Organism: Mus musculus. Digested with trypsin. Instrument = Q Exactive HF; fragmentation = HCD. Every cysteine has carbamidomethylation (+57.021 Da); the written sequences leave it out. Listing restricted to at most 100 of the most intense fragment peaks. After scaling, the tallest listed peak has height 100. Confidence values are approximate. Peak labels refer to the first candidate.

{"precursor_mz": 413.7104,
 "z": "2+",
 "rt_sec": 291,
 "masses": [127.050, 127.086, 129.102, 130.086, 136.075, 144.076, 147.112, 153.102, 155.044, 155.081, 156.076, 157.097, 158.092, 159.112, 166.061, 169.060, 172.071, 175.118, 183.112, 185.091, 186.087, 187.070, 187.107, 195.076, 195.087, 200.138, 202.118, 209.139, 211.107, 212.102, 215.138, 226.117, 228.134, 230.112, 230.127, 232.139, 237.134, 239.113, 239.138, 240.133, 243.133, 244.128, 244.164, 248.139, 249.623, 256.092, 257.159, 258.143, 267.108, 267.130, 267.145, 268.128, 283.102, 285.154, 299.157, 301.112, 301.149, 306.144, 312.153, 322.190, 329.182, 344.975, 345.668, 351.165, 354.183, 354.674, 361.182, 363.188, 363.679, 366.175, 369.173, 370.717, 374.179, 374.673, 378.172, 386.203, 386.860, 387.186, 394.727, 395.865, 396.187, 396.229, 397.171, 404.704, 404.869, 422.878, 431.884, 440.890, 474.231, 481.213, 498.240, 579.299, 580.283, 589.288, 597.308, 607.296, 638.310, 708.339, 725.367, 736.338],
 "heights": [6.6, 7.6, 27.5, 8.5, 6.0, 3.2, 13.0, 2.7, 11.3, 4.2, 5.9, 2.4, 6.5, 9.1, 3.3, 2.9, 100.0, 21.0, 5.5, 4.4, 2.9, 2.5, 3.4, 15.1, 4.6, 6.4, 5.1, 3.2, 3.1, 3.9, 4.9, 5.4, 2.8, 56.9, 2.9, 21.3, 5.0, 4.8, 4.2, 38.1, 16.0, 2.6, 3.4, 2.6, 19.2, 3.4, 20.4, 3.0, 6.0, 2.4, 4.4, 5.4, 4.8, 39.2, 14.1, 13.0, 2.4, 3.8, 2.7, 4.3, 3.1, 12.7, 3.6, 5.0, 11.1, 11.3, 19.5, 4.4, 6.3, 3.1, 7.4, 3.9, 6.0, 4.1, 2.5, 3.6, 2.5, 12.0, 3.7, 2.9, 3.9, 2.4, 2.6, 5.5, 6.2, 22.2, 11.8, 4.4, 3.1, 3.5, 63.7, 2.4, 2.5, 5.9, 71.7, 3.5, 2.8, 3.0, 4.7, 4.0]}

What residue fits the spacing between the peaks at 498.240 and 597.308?
Delta = 99.068; match: valine (V) (residue mass 99.068).

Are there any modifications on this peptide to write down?
No.

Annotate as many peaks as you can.
ion	m/z
y1	175.118
y2	232.139
y3	361.182
y4	498.240
y4^2	249.623
y5	597.308
y5^2	299.157
y6	725.367
y6^2	363.188
b2	230.112
b3	329.182
y1-NH3	158.092
y4-NH3	481.213
y5-H2O	579.299
y5-NH3	580.283
y6-NH3	708.339
y6-H2O^2	354.183
y6-NH3^2	354.674
b2-H2O	212.102
b3-NH3	312.153
a2	202.118
parent-H2O^2	404.704
int(VHE)	366.175

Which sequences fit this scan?
  TQVHEGR 99%

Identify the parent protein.
Basement membrane-specific heparan sulfate proteoglycan core protein (Hspg2, Q05793), residues 1964 to 1970.

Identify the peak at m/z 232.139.
Peak at m/z 232.139, assigned y2: the last 2 residues (GR), charge 1+.

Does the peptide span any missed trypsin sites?
Missed cleavages: none.

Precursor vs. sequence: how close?
Error -3.7 ppm vs. calculated m/z 413.7119.